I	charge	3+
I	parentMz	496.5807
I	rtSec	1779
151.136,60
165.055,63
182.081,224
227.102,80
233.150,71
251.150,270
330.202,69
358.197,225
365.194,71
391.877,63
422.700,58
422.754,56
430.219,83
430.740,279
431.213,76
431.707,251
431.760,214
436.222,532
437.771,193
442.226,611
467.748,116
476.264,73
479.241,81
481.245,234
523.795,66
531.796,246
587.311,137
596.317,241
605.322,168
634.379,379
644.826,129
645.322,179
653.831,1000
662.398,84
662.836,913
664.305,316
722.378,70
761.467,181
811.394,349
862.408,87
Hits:
1. FPRREFTKEDY (90%)
Modifications: none; Elemental formula: C68H98N18O20; Calculated mass: 1486.7205 Da; Precursor error: -0.1 ppm; Share of listed intensity explained: 26%; Bonds covered: 4 of 10; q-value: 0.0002; Taxon: Homo sapiens; Measured neutral mass: 1486.720 Da
What each peak is:
- y1+, 182.081
- b7++, 467.748
- b8++, 531.796
- b9++, 596.317
- b10++, 653.831
- b9-H2O++, 587.311
- b10-H2O++, 644.826
- b10-NH3++, 645.322

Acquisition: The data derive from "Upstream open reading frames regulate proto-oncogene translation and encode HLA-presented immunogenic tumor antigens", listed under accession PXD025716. Species of origin: Homo sapiens. Recorded for this sample: material: CD34-enriched hematopoietic progenitor cells from mobilized blood; clinical group: benign (no hematological malignancy); extract: HLA class I peptides (W6/32 immunoaffinity); method: nano-LC-MS/MS, Orbitrap Fusion Lumos, CID, positive. No protease was used to prepare these peptides. Peptide fragmentation: CID.